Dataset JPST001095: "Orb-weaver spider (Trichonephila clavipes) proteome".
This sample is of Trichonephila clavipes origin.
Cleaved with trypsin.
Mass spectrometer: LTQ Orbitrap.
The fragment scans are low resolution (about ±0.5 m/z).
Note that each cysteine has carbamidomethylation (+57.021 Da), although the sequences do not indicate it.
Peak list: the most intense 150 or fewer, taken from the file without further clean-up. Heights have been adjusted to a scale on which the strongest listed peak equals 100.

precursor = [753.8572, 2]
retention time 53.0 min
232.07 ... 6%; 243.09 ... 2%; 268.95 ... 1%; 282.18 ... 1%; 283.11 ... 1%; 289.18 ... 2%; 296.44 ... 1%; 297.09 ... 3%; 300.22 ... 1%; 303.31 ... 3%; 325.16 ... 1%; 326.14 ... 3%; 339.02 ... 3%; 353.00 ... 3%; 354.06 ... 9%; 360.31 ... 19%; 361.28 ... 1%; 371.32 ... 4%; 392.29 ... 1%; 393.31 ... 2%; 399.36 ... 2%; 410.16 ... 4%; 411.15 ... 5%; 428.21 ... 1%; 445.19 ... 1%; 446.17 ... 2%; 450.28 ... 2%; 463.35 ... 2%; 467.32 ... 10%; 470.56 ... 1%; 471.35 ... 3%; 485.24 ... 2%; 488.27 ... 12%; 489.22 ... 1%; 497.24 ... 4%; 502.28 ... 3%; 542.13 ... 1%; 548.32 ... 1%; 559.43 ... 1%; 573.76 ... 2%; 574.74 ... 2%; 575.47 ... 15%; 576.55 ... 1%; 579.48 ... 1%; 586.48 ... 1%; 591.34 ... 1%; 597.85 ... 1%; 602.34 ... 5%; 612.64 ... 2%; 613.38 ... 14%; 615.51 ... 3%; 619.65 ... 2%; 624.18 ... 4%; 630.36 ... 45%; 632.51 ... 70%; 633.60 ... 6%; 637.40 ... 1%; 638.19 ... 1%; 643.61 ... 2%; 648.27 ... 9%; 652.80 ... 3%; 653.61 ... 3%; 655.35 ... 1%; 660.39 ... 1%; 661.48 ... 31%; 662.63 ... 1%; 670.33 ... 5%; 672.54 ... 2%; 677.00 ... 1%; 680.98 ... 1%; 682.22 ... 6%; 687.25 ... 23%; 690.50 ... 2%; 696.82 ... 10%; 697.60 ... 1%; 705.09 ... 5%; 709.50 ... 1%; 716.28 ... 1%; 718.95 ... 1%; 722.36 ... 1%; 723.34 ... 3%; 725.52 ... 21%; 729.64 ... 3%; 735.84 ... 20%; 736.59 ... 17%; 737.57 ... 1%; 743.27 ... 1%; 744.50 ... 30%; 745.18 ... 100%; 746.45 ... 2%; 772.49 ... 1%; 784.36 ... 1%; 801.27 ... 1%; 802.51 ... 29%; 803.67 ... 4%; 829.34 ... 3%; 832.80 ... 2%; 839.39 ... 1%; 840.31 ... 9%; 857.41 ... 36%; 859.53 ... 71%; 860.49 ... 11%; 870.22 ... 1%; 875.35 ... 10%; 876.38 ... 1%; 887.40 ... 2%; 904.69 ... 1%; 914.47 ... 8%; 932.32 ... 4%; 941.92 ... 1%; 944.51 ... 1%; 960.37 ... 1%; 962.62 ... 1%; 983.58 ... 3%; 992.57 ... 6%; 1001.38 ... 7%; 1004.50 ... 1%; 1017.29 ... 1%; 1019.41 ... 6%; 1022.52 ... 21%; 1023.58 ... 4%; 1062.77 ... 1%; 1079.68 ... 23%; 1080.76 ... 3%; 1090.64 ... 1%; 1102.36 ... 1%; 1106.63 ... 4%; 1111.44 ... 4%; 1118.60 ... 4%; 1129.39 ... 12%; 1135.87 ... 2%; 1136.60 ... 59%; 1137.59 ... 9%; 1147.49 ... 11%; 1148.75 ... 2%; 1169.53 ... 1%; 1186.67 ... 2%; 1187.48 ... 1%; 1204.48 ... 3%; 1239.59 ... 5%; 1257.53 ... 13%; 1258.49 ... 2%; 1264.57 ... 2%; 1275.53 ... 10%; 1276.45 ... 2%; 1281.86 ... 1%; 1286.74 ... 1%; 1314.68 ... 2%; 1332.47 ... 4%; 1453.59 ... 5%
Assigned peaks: y2 232.07, y3 303.31, y4 360.31, y5 488.27, y6 575.47, y7 632.51, y9 802.51, y10 859.53, y11 1022.52, y12 1079.68, y13 1136.60, y15²⁺ 661.48, y16²⁺ 696.82, y17²⁺ 725.52, b5 371.32, b8 648.27, b11 875.35, b12 932.32, b13 1019.41, b14 1147.49, b15 1204.48, b16 1275.53, b17 1332.47, y5-NH3 471.35, y13-H2O 1118.60, b5-NH3 354.06, b6-H2O 410.16, b6-NH3 411.15, b7-H2O 467.32, b8-H2O 630.36, b9-H2O 687.25, b10-H2O 744.50, b11-H2O 857.41, b12-H2O 914.47, b13-H2O 1001.38, b14-H2O 1129.39, b15-H2O 1186.67, b16-H2O 1257.53, b17-H2O 1314.68, p-H2O²⁺ 745.18, y4 13C 361.28, y5 13C 489.22, y6 13C 576.55, y7 13C 633.60, y9 13C 803.67, y10 13C 860.49, b11 13C 876.38, y11 13C 1023.58, y12 13C 1080.76, y13 13C 1137.59, b16 13C 1276.45
Sequence: GGAGQGGYGGLGSQGAGR (0.99)
Mods: none; Elemental formula: C60H95N23O23; Error: +1.8 ppm; Bond coverage: 15 of 17; Precursor neutral mass: 1505.700 Da; Cleavage: one end was not made by the enzyme; Order taken from the database: G4-Q5, G10-L11